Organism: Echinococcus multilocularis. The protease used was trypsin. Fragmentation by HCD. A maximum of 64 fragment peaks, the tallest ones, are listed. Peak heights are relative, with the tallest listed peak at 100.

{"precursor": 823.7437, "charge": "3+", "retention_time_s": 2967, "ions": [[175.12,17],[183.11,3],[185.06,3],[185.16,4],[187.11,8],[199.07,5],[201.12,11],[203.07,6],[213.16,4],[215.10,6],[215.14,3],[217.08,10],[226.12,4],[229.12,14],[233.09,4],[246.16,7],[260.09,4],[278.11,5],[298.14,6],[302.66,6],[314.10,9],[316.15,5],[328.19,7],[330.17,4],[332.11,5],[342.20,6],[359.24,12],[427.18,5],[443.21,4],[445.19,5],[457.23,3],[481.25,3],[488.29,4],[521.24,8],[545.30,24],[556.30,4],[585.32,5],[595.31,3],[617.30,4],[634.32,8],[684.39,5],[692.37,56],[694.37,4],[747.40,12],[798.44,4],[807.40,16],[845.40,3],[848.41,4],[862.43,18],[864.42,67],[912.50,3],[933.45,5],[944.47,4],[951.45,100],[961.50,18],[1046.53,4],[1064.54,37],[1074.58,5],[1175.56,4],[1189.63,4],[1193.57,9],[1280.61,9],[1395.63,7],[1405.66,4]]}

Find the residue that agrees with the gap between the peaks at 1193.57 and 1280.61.
Observed difference: 87.04. Matching residue: serine (S). Residue mass: 87.03.

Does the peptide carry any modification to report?
Modifications to report: none.

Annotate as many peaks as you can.
y9 at 951.45, y8 at 864.42, y6 at 692.37, y10 at 1064.54, y5 at 545.30, b8 at 961.50, b7 at 862.43, y1 at 175.12, y7 at 807.40, internal DL at 229.12, y3 at 359.24, b6 at 747.40, internal LS at 201.12, internal SE at 217.08, y12 at 1280.61, y11 at 1193.57, internal DSE-H2O at 314.10, b5 at 634.32, internal DV-CO at 187.11, b4 at 521.24, y13 at 1395.63, internal LDV at 328.19, y2 at 246.16, internal DS at 203.07, internal DLL at 342.20, internal DV at 215.10, internal LDS-H2O at 298.14, b2 at 278.11, internal SE-H2O at 199.07, internal DSE at 332.11, internal LDSE at 445.19, b9 at 1074.58, internal LDS at 316.15, internal VL-CO at 185.16, y4 at 488.29, y10-H2O at 1046.53, y11-H2O at 1175.56, internal SEL at 330.17, internal SGD at 260.09, internal DVLD at 443.21, b8-NH3 at 944.47, b5-NH3 at 617.30, internal VL at 213.16, b10++ at 595.31, b7-NH3 at 845.40, internal LS-H2O at 183.11, internal DLLD at 457.23, b8++ at 481.25, internal DS-H2O at 185.06

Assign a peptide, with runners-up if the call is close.
YNKDLLDVLDSELSGDFGELAR [almost certain]

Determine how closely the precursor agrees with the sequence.
The calculated m/z equals 823.7430; accordingly, the error equals +0.9 ppm.